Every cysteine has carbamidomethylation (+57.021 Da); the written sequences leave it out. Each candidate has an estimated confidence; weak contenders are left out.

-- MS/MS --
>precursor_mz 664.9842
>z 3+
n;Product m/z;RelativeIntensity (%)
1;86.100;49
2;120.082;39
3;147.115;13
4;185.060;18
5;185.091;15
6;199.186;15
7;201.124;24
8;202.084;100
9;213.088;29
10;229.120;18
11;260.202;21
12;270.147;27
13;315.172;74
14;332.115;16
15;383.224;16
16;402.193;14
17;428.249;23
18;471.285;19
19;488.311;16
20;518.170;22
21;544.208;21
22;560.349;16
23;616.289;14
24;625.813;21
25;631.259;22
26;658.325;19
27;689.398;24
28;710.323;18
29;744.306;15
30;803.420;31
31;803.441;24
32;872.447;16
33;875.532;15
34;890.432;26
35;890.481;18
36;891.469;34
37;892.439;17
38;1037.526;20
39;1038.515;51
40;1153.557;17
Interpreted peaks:
147.12: y1 +K
260.20: y2 +I
488.31: y4 +DI
803.42: y7 +DEA
890.43: y8 +S
1037.53: y9 +F
202.08: b2 +SN
315.17: b3 +I
428.25: b4 +L
471.29: y4-NH3
872.45: y8-H2O
616.29: y11-H2O(2+)
185.06: b2-NH3
201.12: int LS
213.09: int PD
229.12: int DI
86.10: Imm-L/I
120.08: Imm-F
Possible sequences:
1. SNILSDNPDFSDEADIIK, very strong
Modified residues: none | Mass error: -0.8 ppm | Explained intensity: 55% | Backbone bonds with an ion: 9 of 17 | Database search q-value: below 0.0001 | From protein: WD repeat and HMG-box DNA-binding protein 1 (WDHD1, O75717) | Location: 1031-1048 | Observed mass: 1991.931 Da | Stretches of unproven order: S1-N2, S5-D9, D12-A14, D15-I16

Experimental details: Species of origin: Homo sapiens. Shotgun proteome profiling of a human induced pluripotent stem cell line using a long monolithic silica C18 column without prefractionation. Replicate injections were measured to build a protein database; no experimental comparison is designed. Enzyme: trypsin. The measurements were made on TripleTOF 5600.